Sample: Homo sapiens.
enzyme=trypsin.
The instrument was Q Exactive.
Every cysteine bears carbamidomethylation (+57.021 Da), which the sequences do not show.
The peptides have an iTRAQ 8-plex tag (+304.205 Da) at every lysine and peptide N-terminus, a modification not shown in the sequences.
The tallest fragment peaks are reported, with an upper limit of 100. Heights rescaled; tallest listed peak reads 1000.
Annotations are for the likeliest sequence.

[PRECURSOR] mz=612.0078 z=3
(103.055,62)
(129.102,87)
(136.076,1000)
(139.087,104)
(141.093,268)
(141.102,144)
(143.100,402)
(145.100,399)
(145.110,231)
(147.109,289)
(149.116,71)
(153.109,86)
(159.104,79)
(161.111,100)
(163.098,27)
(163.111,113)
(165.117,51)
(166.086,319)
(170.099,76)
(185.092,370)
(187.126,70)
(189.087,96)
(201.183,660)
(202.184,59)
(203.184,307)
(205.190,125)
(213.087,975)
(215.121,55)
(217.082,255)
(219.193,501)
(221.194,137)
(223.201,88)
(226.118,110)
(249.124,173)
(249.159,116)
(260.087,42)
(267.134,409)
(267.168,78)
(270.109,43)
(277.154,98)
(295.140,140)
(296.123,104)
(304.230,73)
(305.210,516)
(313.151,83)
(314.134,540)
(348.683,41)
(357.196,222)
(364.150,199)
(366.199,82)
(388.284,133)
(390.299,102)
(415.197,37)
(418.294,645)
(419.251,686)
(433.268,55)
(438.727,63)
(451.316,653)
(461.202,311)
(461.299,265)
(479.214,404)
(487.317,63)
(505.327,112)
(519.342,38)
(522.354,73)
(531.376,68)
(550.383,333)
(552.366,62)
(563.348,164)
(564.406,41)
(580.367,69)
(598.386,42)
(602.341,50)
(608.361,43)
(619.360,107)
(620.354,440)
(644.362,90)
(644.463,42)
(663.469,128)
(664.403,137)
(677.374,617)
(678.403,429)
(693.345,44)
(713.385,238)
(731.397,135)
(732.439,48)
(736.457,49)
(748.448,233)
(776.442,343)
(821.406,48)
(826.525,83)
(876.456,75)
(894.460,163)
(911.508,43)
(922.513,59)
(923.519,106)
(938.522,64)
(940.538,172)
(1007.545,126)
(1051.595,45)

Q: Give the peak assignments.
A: 166.086 -> y_1 +F | 267.134 -> y_2 +T | 479.214 -> y_4 +PD | 911.508 -> y_5 +K | 418.294 -> b_1 +L | 505.327 -> b_2 +S | 620.354 -> b_3 +D | 677.374 -> b_4 +G | 776.442 -> b_5 +V | 923.519 -> b_6 +F | 678.403 -> b_7++ +K | 249.124 -> y_2-H2O | 364.150 -> y_3-H2O | 461.202 -> y_4-H2O | 487.317 -> b_2-H2O | 602.341 -> b_3-H2O | 390.299 -> a_1 | 748.448 -> a_5 | 260.087 -> internal SDG | 296.123 -> internal PDT-H2O | 314.134 -> internal PDT | 305.210 -> tag ion

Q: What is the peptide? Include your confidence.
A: LSDGVFKPDTF
Confidence: 99%
Alternative assignments: none found

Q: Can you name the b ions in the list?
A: b1, b2, b3, b4, b5, b6 and b7.

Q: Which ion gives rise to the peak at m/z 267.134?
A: The ion observed at m/z 267.134 is y_2. It represents the last 2 residues (TF), charge 1+.